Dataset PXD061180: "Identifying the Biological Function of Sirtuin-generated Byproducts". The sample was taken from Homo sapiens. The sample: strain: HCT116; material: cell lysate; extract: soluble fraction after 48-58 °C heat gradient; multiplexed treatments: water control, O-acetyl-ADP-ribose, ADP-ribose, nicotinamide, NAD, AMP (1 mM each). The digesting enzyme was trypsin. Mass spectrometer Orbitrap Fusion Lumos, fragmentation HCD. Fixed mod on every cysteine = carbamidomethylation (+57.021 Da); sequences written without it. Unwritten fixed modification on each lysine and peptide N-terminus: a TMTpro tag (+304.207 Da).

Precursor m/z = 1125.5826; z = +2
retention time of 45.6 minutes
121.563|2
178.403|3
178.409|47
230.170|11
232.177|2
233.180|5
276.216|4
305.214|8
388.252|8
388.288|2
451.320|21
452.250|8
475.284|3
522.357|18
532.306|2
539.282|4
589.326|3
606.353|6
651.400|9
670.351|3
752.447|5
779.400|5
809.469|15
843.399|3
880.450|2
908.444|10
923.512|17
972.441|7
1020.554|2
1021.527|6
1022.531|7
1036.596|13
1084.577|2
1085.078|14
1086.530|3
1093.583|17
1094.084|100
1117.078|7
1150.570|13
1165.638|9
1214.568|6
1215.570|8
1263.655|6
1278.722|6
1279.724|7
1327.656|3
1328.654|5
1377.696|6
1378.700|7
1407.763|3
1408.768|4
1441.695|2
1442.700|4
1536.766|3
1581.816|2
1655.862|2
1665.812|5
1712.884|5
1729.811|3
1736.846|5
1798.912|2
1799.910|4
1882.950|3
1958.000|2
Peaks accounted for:
- y1 +K, 451.320
- y2 +A, 522.357
- y3 +E, 651.400
- y4 +T, 752.447
- y5 +G, 809.469
- y6 +N, 923.512
- y7 +L, 1036.596
- y8 +E, 1165.638
- y9 +L, 1278.722
- y10 +E, 1407.763
- y14, 1798.912
- b1 +M[+15.9949], 452.250
- b2 +S, 539.282
- b5 +GGW[+3.9949], 843.399
- b6 +E, 972.441
- b8 +LE, 1214.568
- b9 +L, 1327.656
- b10 +N, 1441.695
- b2-64, 475.284
- b3-64, 532.306
- b4-64, 589.326
- b5-64, 779.400
- b6-64, 908.444
- b7-64, 1021.527
- b8-64, 1150.570
- b9-64, 1263.655
- b10-64, 1377.696
- precursor-64^2, 1093.583
- precursor-17^2, 1117.078
- intact tag, 305.214
- b7-64 M+1, 1022.531
- b8 M+1, 1215.570
- y9 M+1, 1279.724
- b10-64 M+1, 1378.700
- y10 M+1, 1408.768
- y14 M+1, 1799.910
Best match: M[+15.9949]SGGW[+3.9949]ELELNGTEAK
Confidence: 0.85
Not ruled out: something else 0.15
Modifications: oxidation on M1 and oxidation to kynurenine on W5; Formula: C84[13C]14H158N20[15N]4O33S; Bonds covered: 12 of 14; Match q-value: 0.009; From protein: Complement component 1 Q subcomponent-binding protein, mitochondrial (C1QBP, Q07021)